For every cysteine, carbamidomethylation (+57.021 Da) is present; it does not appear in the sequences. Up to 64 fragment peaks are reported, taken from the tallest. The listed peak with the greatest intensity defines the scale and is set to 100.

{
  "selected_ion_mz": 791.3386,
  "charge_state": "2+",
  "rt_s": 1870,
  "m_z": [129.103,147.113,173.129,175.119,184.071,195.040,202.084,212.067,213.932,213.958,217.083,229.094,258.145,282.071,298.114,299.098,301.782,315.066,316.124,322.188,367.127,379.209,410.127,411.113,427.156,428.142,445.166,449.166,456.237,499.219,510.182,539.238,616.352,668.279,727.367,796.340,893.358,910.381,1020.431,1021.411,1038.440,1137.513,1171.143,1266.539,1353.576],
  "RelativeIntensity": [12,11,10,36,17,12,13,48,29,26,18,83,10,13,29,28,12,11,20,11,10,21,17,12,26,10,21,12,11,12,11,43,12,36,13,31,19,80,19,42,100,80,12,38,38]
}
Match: NNSEVQNQECGFR
Confidence: 99%
Next best: nothing close
Modified residues: only the fixed ones
Precursor mass error: -0.7 ppm
Matched intensity: 77%
Bonds covered: 11 of 12
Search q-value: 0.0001
Organism: Mus musculus
Precursor neutral mass: 1580.663 Da
Ion assignments:
* 175.119 = y1
* 184.071 = int. NS-H2O
* 202.084 = int. NS
* 212.067 = b2-NH3
* 217.083 = int. SE
* 229.094 = b2
* 298.114 = b3-H2O
* 299.098 = b3-NH3
* 316.124 = b3
* 322.188 = y2
* 379.209 = y3
* 427.156 = b4-H2O
* 428.142 = b4-NH3
* 445.166 = b4
* 539.238 = y4
* 668.279 = y5
* 796.340 = y6
* 893.358 = y7-NH3
* 910.381 = y7
* 1020.431 = y8-H2O
* 1021.411 = y8-NH3
* 1038.440 = y8
* 1137.513 = y9
* 1266.539 = y10
* 1353.576 = y11

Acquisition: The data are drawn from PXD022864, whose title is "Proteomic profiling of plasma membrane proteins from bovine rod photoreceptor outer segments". Species listed for the study: Bos taurus and Mus musculus. Experimental condition: material: retina serial section; section number: 3. The sample was digested using trypsin. Peptides were fragmented with HCD and the spectra were recorded on Q Exactive HF.